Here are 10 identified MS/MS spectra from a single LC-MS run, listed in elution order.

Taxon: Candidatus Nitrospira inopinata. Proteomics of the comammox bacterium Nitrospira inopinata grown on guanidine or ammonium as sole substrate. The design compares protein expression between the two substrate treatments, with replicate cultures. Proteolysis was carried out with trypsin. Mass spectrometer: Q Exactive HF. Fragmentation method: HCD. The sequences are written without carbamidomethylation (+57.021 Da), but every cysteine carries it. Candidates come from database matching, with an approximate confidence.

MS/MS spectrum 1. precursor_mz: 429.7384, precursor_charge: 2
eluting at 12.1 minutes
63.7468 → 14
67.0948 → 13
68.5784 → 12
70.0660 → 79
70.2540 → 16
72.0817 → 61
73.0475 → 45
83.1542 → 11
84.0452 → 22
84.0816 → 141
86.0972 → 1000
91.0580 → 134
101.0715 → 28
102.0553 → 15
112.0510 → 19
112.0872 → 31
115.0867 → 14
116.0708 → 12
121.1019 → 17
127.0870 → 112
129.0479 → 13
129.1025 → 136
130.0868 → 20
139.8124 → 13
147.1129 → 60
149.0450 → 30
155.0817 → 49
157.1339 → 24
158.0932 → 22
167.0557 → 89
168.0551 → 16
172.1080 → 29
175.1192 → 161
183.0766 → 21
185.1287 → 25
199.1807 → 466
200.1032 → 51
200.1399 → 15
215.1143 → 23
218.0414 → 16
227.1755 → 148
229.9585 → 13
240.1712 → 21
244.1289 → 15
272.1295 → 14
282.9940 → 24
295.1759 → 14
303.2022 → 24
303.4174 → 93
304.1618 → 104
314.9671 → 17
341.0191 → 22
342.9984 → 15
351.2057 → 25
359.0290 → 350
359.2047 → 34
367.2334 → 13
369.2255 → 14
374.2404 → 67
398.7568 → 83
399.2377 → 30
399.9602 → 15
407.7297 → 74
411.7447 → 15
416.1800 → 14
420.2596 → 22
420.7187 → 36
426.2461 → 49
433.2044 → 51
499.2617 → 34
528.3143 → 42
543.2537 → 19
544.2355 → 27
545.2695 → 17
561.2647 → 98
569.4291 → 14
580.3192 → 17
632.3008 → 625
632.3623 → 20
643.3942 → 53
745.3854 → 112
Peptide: LLAQEER
Posterior probability: 99%
What each peak is:
- Imm-E-H2O, 84.0452
- Imm-L/I, 86.0972
- Imm-Q, 101.0715
- Imm-E, 102.0553
- Imm-R-NH3, 112.0872
- int(LA-CO), 157.1339
- y1-NH3, 158.0932
- int(AQ-CO), 172.1080
- y1, 175.1192
- int(LA), 185.1287
- a2, 199.1807
- int(AQ), 200.1032
- b2, 227.1755
- y4-H2O(2+), 272.1295
- y2, 304.1618
- y3-NH3, 416.1800
- y3, 433.2044
- y4-H2O, 543.2537
- y4-NH3, 544.2355
- y4, 561.2647
- y5, 632.3008
- y6, 745.3854

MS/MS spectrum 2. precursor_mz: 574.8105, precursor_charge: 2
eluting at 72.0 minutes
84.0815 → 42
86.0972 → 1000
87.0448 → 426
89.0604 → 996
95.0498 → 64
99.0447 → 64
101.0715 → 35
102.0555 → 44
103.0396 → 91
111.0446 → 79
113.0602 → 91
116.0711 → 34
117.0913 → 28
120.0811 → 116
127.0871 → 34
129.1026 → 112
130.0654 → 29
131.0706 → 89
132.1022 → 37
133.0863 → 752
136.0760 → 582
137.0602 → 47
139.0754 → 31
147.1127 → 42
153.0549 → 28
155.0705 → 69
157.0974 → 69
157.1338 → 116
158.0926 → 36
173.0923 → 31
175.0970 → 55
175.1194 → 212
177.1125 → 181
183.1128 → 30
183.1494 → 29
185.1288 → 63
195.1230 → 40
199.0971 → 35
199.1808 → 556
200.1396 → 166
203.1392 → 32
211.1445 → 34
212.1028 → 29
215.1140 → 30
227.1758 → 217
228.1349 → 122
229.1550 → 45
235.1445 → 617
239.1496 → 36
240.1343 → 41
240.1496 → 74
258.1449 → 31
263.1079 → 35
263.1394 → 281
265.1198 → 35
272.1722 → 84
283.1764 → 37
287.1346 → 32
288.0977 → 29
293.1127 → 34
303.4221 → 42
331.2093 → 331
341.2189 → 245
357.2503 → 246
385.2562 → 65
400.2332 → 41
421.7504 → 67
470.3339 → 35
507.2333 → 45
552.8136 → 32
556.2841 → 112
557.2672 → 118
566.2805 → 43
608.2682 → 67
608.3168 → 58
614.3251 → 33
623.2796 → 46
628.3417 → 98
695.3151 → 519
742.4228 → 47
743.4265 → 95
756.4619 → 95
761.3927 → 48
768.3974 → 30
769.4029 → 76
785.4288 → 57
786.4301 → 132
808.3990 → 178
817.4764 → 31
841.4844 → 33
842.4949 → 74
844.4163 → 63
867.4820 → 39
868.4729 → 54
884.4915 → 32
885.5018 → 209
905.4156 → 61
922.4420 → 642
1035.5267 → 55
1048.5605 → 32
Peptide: IINISTCATR
Posterior probability: 99%
What each peak is:
- Imm-L/I, 86.0972
- y1-NH3, 158.0926
- y1, 175.1194
- a2, 199.1808
- b2, 227.1758
- b3, 341.2189
- y4, 507.2333
- y6, 695.3151
- y7, 808.3990
- y8-NH3, 905.4156
- y8, 922.4420
- y9, 1035.5267

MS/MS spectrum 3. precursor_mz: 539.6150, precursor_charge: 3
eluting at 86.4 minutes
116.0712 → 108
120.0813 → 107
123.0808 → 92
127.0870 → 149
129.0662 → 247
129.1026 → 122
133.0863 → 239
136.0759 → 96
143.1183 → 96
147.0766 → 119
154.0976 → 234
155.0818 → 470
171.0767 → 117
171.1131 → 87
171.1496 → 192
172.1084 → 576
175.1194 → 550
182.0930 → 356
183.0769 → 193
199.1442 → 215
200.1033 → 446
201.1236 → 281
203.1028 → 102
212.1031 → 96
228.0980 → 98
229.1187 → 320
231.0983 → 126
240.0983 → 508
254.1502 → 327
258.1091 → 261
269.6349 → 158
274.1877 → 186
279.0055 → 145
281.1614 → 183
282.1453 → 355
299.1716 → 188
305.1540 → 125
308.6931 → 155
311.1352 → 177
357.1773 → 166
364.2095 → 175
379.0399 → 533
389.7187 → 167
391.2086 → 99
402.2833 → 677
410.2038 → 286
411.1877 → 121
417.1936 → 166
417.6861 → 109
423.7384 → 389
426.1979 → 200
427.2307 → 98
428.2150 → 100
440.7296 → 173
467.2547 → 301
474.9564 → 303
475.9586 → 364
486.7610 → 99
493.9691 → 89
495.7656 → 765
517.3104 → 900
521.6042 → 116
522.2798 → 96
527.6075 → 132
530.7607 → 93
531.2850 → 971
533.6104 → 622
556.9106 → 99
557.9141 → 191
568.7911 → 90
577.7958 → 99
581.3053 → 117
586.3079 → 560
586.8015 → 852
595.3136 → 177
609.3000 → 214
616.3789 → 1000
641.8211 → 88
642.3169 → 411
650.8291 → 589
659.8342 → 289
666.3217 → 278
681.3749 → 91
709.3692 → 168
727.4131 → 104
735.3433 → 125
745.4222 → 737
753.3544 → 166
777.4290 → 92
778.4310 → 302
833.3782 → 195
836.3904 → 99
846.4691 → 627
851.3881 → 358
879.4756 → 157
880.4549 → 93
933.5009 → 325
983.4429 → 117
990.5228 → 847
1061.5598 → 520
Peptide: QAVEQAGSTEVDKVR
Posterior probability: 99%
What each peak is:
- int(AG), 129.0662
- int(AV-CO), 143.1183
- int(AV), 171.1131
- a2, 172.1084
- y1, 175.1194
- b2-H2O, 182.0930
- b2-NH3, 183.0769
- b2, 200.1033
- int(VE-CO), 201.1236
- int(TE-CO), 203.1028
- int(VE), 229.1187
- int(TE), 231.0983
- int(EQ-H2O), 240.0983
- int(EQ), 258.1091
- y2, 274.1877
- b3-H2O, 281.1614
- b3-NH3, 282.1453
- b3, 299.1716
- y5(2+), 308.6931
- int(VEQ), 357.1773
- y6-H2O(2+), 364.2095
- y3, 402.2833
- b4-H2O, 410.2038
- b4-NH3, 411.1877
- y7(2+), 423.7384
- b4, 428.2150
- y8(2+), 467.2547
- y9-H2O(2+), 486.7610
- y9(2+), 495.7656
- y4, 517.3104
- y10-H2O(2+), 522.2798
- y10(2+), 531.2850
- precursor-H2O(3+), 533.6104
- y11-H2O(2+), 586.3079
- y11-NH3(2+), 586.8015
- y11(2+), 595.3136
- b6-H2O, 609.3000
- y5, 616.3789
- y12-H2O(2+), 650.8291
- y12(2+), 659.8342
- b7-H2O, 666.3217
- y13(2+), 709.3692
- y6-H2O, 727.4131
- y6, 745.4222
- b8-H2O, 753.3544
- y7, 846.4691
- y8, 933.5009
- b10-H2O, 983.4429
- y9, 990.5228
- y10, 1061.5598

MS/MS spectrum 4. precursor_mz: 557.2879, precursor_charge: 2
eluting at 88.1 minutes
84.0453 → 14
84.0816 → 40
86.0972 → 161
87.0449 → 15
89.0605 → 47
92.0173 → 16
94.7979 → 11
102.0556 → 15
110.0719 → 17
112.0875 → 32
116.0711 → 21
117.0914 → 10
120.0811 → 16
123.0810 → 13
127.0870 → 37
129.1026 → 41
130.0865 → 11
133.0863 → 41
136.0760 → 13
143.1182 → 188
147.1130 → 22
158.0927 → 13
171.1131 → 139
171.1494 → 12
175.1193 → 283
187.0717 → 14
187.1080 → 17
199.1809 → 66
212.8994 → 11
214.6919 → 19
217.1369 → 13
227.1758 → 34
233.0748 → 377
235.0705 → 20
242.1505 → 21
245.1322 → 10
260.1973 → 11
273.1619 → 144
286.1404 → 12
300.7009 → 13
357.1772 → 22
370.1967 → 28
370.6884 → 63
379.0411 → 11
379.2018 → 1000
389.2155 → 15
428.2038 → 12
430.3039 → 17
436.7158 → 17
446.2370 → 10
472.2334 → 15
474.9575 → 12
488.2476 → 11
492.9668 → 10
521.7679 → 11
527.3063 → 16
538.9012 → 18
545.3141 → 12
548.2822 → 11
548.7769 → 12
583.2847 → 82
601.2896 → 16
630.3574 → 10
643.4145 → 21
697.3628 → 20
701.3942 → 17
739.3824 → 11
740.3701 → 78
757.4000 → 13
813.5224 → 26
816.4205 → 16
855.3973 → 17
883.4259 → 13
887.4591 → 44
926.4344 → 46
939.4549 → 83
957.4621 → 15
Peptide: AVADPDRVDR
Posterior probability: 99%
What each peak is:
- Imm-R-NH3, 112.0875
- a2, 143.1182
- y1-NH3, 158.0927
- b2, 171.1131
- y1, 175.1193
- int(AD), 187.0717
- b3, 242.1505
- int(VAD), 286.1404
- b4, 357.1772
- y6-H2O(2+), 370.1967
- y6-NH3(2+), 370.6884
- y6(2+), 379.2018
- y3, 389.2155
- y7-NH3(2+), 428.2038
- y7(2+), 436.7158
- y8(2+), 472.2334
- y9(2+), 521.7679
- y4-H2O, 527.3063
- y4, 545.3141
- precursor-H2O(2+), 548.2822
- precursor-NH3(2+), 548.7769
- int(PDRVD), 583.2847
- y6-H2O, 739.3824
- y6-NH3, 740.3701
- y6, 757.4000
- y7-NH3, 855.3973
- y8-NH3, 926.4344
- b9, 939.4549

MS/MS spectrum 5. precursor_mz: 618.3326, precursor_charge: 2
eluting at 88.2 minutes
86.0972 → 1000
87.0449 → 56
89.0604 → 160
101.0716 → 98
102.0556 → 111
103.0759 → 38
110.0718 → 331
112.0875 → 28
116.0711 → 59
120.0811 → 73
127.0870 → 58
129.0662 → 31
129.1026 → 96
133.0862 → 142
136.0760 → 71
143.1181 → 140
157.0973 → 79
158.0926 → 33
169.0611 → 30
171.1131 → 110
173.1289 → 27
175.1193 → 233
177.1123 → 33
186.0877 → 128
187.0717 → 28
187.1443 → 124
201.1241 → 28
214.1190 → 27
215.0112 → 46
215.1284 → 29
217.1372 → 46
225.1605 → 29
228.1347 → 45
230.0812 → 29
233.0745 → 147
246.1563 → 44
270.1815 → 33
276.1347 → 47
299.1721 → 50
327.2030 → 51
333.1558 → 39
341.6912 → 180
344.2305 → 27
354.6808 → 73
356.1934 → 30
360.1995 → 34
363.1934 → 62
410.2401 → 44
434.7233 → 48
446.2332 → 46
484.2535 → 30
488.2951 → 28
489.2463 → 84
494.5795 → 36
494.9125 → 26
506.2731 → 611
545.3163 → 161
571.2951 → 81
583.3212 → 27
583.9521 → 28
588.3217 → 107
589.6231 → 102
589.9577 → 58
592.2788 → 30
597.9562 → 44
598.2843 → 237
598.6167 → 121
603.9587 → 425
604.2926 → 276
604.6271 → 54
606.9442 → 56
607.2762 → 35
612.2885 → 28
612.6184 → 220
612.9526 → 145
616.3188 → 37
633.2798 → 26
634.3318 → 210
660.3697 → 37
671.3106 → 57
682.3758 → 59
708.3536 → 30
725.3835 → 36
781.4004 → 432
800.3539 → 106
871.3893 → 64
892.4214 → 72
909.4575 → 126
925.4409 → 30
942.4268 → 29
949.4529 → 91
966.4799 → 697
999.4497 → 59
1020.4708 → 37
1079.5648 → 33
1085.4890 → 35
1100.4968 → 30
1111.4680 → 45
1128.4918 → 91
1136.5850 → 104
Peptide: VGIGQFQPYAR
Posterior probability: 99%
What each peak is:
- Imm-L/I, 86.0972
- Imm-Q, 101.0716
- Imm-R-NH3, 112.0875
- Imm-F, 120.0811
- a2, 129.1026
- Imm-Y, 136.0760
- int(GI-CO), 143.1181
- b2, 157.0973
- y1-NH3, 158.0926
- int(GI), 171.1131
- y1, 175.1193
- int(GQ), 186.0877
- int(GIG), 228.1347
- y2, 246.1563
- b3, 270.1815
- int(QF), 276.1347
- int(IGQ), 299.1721
- b4, 327.2030
- int(GQF), 333.1558
- int(GIGQ), 356.1934
- y4-NH3, 489.2463
- y4, 506.2731
- y5, 634.3318
- y6, 781.4004
- y7, 909.4575
- y8-NH3, 949.4529
- y8, 966.4799
- y9, 1079.5648
- y10, 1136.5850

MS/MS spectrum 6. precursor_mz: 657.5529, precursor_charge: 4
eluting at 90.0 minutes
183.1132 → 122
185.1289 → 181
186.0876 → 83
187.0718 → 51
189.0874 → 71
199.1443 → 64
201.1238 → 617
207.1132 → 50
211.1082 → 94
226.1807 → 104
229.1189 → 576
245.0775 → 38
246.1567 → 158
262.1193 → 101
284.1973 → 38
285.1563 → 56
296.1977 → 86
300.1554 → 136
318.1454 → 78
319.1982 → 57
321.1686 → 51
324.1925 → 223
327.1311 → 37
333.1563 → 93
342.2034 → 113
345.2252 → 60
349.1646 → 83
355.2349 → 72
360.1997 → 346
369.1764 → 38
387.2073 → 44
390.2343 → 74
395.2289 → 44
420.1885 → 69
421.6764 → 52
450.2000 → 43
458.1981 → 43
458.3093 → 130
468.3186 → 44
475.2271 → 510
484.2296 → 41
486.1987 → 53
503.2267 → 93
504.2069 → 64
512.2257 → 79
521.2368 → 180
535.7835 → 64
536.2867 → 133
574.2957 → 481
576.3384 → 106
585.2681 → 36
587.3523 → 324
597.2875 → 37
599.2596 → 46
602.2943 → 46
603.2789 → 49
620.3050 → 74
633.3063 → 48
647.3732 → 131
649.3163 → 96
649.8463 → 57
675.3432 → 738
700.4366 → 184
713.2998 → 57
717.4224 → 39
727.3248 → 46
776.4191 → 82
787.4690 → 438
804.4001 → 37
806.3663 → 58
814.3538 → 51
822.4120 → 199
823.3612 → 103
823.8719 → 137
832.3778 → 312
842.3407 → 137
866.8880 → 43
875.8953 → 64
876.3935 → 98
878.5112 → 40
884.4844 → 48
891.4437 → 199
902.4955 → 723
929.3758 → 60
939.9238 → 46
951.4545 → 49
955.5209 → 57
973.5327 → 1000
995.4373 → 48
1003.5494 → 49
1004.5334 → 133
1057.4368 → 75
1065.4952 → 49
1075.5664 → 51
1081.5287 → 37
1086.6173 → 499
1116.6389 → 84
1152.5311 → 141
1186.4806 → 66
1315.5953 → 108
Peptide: TSFNAVEGASPGGHYSNEFTVDNAR
Posterior probability: 99%
What each peak is:
- b2, 189.0874
- y2, 246.1567
- int(NAV), 285.1563
- int(AVE), 300.1554
- b3-H2O, 318.1454
- int(FNA), 333.1563
- int(PGGH), 349.1646
- y3, 360.1997
- int(SFNA), 420.1885
- b4, 450.2000
- y4-NH3, 458.1981
- y4, 475.2271
- b5-H2O, 503.2267
- b5-NH3, 504.2069
- int(PGGHY), 512.2257
- b5, 521.2368
- y5, 574.2957
- int(PGGHYS), 599.2596
- b6-H2O, 602.2943
- b6-NH3, 603.2789
- b6, 620.3050
- y6, 675.3432
- y7-H2O, 804.4001
- b8, 806.3663
- y7, 822.4120
- y15-NH3(2+), 823.8719
- y15(2+), 832.3778
- y16-H2O(2+), 866.8880
- y16(2+), 875.8953
- precursor(3+), 876.3935
- y18(2+), 939.9238
- y8, 951.4545
- y19-H2O(2+), 995.4373
- y9, 1065.4952
- y10, 1152.5311
- y11, 1315.5953

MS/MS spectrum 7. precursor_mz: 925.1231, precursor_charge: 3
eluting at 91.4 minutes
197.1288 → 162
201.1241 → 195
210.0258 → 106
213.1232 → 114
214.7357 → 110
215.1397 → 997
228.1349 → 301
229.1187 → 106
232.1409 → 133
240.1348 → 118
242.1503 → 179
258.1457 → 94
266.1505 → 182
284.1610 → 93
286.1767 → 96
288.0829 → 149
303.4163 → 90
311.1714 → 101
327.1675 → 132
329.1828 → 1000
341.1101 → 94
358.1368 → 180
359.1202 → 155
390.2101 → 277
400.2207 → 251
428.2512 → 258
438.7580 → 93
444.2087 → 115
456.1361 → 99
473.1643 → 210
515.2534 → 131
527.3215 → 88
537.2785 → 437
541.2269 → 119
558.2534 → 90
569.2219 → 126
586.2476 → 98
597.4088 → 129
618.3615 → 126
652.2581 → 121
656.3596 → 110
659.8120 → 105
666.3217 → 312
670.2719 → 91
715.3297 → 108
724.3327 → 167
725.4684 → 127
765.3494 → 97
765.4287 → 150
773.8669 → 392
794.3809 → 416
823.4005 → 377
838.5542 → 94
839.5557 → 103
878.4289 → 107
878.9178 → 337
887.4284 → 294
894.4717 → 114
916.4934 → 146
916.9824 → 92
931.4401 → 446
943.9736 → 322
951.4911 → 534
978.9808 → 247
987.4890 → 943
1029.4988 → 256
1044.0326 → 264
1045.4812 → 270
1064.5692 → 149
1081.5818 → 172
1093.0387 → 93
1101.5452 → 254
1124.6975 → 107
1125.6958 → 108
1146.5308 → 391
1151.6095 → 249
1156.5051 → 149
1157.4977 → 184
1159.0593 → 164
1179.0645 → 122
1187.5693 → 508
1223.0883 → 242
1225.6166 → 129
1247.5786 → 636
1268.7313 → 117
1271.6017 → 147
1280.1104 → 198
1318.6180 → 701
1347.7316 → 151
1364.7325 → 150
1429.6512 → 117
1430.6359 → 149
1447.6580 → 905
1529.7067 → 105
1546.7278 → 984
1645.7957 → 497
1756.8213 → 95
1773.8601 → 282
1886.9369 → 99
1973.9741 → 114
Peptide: TLNAGDDISLQVVEATTNHQEFGTGR
Posterior probability: 99%
What each peak is:
- b2-H2O, 197.1288
- int(IS), 201.1241
- b2, 215.1397
- int(LN), 228.1349
- int(DI), 229.1187
- y2, 232.1409
- int(LQ), 242.1503
- int(GDD), 288.0829
- b3-H2O, 311.1714
- b3, 329.1828
- int(NAGD), 358.1368
- int(AGDD), 359.1202
- y4, 390.2101
- b4, 400.2207
- int(SLQV), 428.2512
- y5, 537.2785
- y12(2+), 659.8120
- y6, 666.3217
- b7-NH3, 670.2719
- y13-H2O(2+), 715.3297
- y13(2+), 724.3327
- y14-NH3(2+), 765.3494
- y14(2+), 773.8669
- y7, 794.3809
- y15(2+), 823.4005
- y16-H2O(2+), 878.4289
- y16-NH3(2+), 878.9178
- y16(2+), 887.4284
- y8, 931.4401
- y17(2+), 943.9736
- y18-NH3(2+), 978.9808
- y18(2+), 987.4890
- y19(2+), 1044.0326
- y9, 1045.4812
- y20-NH3(2+), 1093.0387
- y20(2+), 1101.5452
- y10, 1146.5308
- y21(2+), 1159.0593
- y22-NH3(2+), 1179.0645
- y22(2+), 1187.5693
- y23(2+), 1223.0883
- y11, 1247.5786
- b24(2+), 1271.6017
- y24(2+), 1280.1104
- y12, 1318.6180
- y13-H2O, 1429.6512
- y13-NH3, 1430.6359
- y13, 1447.6580
- y14-NH3, 1529.7067
- y14, 1546.7278
- y15, 1645.7957
- y16-NH3, 1756.8213
- y16, 1773.8601
- y17, 1886.9369
- y18, 1973.9741

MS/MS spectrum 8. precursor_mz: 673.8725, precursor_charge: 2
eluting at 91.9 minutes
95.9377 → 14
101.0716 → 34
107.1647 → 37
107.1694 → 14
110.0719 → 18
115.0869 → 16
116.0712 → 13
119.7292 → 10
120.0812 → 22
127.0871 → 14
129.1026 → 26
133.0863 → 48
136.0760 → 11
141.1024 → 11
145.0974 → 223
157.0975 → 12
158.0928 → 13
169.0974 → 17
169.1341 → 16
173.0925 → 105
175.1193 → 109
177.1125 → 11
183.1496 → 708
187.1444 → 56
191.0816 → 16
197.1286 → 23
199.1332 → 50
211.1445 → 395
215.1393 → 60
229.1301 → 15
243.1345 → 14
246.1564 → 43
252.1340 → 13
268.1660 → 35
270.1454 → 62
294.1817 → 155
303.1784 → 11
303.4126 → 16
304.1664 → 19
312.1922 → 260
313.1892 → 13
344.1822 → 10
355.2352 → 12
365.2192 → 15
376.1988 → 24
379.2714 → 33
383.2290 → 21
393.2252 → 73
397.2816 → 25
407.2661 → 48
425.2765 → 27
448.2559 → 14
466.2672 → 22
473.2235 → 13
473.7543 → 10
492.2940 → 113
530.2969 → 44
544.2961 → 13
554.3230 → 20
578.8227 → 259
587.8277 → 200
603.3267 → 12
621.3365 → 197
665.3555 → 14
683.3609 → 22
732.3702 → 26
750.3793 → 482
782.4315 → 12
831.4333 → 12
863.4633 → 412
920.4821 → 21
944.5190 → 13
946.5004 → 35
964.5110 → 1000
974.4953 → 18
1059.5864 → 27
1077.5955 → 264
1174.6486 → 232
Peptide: TAPLTIEEVFAR
Posterior probability: 99%
What each peak is:
- Imm-F, 120.0812
- int(AP-CO), 141.1024
- a2, 145.0974
- y1-NH3, 158.0928
- int(AP), 169.0974
- b2, 173.0925
- y1, 175.1193
- int(PL-CO), 183.1496
- int(LT-CO), 187.1444
- int(LT-H2O), 197.1286
- int(PL), 211.1445
- int(LT), 215.1393
- y2-NH3, 229.1301
- int(IE), 243.1345
- y2, 246.1564
- b3-H2O, 252.1340
- b3, 270.1454
- int(PLT-H2O), 294.1817
- int(PLT), 312.1922
- int(TIE), 344.1822
- a4, 355.2352
- b4-H2O, 365.2192
- y3-NH3, 376.1988
- b4, 383.2290
- y3, 393.2252
- int(PLTI), 425.2765
- b5-H2O, 466.2672
- int(TIEE), 473.2235
- y8-H2O(2+), 473.7543
- y4, 492.2940
- y9-H2O(2+), 530.2969
- int(PLTIE), 554.3230
- y10-H2O(2+), 578.8227
- y10(2+), 587.8277
- y5-H2O, 603.3267
- y5, 621.3365
- precursor-NH3(2+), 665.3555
- int(PLTIEE), 683.3609
- y6-H2O, 732.3702
- y6, 750.3793
- y7, 863.4633
- y8-H2O, 946.5004
- y8, 964.5110
- y9-H2O, 1059.5864
- y9, 1077.5955
- y10, 1174.6486

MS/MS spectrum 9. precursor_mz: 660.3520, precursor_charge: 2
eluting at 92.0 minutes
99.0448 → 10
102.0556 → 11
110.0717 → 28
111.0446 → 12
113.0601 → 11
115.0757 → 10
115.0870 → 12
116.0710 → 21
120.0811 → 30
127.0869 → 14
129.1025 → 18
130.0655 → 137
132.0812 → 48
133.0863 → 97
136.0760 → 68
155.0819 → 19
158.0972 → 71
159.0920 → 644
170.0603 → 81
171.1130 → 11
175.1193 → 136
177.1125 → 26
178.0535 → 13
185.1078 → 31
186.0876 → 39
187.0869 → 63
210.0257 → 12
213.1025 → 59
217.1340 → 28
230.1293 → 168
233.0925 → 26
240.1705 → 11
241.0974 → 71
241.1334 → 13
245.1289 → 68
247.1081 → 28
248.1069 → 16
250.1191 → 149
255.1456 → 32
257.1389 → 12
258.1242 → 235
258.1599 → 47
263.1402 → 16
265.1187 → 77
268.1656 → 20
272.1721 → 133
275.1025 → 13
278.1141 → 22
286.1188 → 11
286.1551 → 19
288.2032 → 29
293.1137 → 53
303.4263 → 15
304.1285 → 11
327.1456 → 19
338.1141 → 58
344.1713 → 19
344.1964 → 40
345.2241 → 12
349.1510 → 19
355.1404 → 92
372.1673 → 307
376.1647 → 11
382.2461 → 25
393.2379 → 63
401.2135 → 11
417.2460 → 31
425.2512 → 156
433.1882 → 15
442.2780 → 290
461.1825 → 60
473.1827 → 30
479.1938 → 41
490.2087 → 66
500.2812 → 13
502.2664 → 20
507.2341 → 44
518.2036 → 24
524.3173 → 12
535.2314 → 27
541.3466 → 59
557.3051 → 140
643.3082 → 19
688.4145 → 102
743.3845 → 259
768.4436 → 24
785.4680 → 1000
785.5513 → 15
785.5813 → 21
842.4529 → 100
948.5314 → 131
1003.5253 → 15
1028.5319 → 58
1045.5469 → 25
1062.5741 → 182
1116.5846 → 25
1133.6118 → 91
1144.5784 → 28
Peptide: WANYPFVPGIR
Posterior probability: 99%
What each peak is:
- Imm-F, 120.0811
- int(PG-CO), 127.0869
- Imm-Y, 136.0760
- int(PG), 155.0819
- Imm-W, 159.0920
- int(GI), 171.1130
- y1, 175.1193
- int(AN), 186.0876
- int(PF-CO), 217.1340
- a2, 230.1293
- int(PF), 245.1289
- int(NY-CO), 250.1191
- b2, 258.1242
- int(PGI), 268.1656
- int(NY), 278.1141
- y2, 288.2032
- a3, 344.1713
- int(PFV), 344.1964
- y3, 345.2241
- int(ANY), 349.1510
- b3-NH3, 355.1404
- b3, 372.1673
- y7(2+), 393.2379
- y4-NH3, 425.2512
- y4, 442.2780
- a4, 507.2341
- b4-NH3, 518.2036
- y5-NH3, 524.3173
- b4, 535.2314
- y5, 541.3466
- y6, 688.4145
- y7-NH3, 768.4436
- y7, 785.4680
- y8, 948.5314
- y9-NH3, 1045.5469
- y9, 1062.5741
- y10-NH3, 1116.5846
- y10, 1133.6118

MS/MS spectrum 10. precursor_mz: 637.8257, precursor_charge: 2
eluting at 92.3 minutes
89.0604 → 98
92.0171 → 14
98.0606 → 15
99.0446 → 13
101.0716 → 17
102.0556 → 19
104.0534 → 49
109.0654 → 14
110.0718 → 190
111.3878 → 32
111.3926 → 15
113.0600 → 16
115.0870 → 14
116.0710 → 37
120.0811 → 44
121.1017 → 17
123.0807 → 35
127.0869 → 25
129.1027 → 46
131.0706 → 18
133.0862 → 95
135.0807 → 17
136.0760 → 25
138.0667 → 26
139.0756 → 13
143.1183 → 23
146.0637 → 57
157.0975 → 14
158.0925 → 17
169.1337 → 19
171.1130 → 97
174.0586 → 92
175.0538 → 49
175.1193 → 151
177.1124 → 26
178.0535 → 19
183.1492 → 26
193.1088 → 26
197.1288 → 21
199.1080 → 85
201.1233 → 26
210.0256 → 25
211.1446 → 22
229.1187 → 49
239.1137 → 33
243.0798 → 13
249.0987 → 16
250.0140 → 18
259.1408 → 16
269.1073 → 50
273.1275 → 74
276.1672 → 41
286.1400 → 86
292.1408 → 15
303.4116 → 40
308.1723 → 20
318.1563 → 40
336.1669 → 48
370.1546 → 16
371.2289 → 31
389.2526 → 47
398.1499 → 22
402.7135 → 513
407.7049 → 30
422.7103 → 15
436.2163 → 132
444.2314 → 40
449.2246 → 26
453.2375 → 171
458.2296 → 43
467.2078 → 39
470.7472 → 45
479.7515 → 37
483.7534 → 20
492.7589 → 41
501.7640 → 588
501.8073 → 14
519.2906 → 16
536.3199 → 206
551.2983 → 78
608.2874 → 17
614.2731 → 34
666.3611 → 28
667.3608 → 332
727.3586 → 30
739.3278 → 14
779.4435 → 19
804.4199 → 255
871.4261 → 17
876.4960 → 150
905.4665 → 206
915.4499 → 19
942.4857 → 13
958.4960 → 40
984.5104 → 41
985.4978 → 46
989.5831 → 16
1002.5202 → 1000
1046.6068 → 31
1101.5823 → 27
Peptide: [Acetyl]-MVPTHMFLTR
Posterior probability: 99%
What each peak is:
- Imm-M, 104.0534
- Imm-H, 110.0718
- Imm-F, 120.0811
- a1, 146.0637
- y1-NH3, 158.0925
- int(VP-CO), 169.1337
- int(PT-CO), 171.1130
- b1, 174.0586
- y1, 175.1193
- int(VP), 197.1288
- int(PT), 199.1080
- int(TH), 239.1137
- y2-NH3, 259.1408
- int(HM), 269.1073
- b2, 273.1275
- y2, 276.1672
- int(PTH-H2O), 318.1563
- int(PTH), 336.1669
- int(THM), 370.1546
- y3, 389.2526
- y6(2+), 402.7135
- y7-H2O(2+), 444.2314
- y7(2+), 453.2375
- int(PTHM), 467.2078
- y8-H2O(2+), 492.7589
- y8(2+), 501.7640
- y4-NH3, 519.2906
- y4, 536.3199
- y9(2+), 551.2983
- b5, 608.2874
- int(PTHMF), 614.2731
- y5, 667.3608
- int(PTHMFL), 727.3586
- b6, 739.3278
- y6, 804.4199
- y7, 905.4665
- y8-H2O, 984.5104
- y8-NH3, 985.4978
- y8, 1002.5202
- y9, 1101.5823